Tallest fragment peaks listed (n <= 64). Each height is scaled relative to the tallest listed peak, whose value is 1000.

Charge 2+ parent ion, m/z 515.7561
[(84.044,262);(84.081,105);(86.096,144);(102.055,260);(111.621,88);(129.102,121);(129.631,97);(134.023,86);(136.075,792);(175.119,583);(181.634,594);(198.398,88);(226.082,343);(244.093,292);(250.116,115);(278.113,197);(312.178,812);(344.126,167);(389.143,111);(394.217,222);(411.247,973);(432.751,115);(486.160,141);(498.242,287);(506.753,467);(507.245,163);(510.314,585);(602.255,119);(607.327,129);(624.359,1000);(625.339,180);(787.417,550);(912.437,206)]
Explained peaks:
175.119 y1 +R
312.178 y2 +H
411.247 y3 +V
510.314 y4 +V
624.359 y5 +N
787.417 y6 +Y
394.217 y6 2+
244.093 b2 +EN
607.327 y5-NH3
226.082 b2-H2O
389.143 b3-H2O
602.255 b5-H2O
102.055 a1
506.753 precursor-H2O 2+
507.245 precursor-NH3 2+
278.113 int. NY
84.044 Imm-E-H2O
136.075 Imm-Y
Peptide matches:
* ENYNVVHR: 0.99
PTMs: none
Elemental formula: C44H67N15O14
Calculated monoisotopic mass: 1029.4992 Da
Explained intensity: 76%
Cleavages seen: 6 of 7
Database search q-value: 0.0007
Neutral mass: 1029.498 Da
Residues the ladder does not order: E1-N2

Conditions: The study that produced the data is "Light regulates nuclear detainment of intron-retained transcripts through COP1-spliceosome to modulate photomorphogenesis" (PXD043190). Sample from Arabidopsis thaliana. Recorded for this sample: genotype: DCS2 overexpression (YFP tag); treatment: immunoprecipitation bait DCS2 (YFP tag). The enzyme used for digestion was trypsin. Data were collected with HCD fragmentation on Orbitrap Fusion.